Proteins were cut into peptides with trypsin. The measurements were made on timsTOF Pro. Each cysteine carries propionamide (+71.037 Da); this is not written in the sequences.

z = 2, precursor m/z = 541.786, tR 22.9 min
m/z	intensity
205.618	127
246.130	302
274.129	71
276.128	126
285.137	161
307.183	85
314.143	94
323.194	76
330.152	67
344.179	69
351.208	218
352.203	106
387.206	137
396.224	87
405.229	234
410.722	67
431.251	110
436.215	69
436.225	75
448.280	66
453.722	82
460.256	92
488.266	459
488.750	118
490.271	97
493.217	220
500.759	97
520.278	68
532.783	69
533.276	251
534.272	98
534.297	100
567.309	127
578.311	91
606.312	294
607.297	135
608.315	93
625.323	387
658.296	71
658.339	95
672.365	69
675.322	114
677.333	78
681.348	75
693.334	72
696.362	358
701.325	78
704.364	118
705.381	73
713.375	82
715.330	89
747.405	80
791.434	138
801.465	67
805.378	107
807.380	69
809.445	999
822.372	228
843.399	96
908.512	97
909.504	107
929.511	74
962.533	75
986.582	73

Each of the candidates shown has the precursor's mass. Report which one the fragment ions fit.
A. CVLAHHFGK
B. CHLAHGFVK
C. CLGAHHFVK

A fits best.

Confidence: confident, 99%
Annotation:
* 351.21 = y3
* 488.27 = y4
* 625.32 = y5
* 696.36 = y6
* 809.45 = y7
* 405.23 = y7++
* 908.51 = y8
* 387.21 = b3
* 246.13 = a2
* 532.78 = prec-H2O++
* 533.28 = prec-NH3++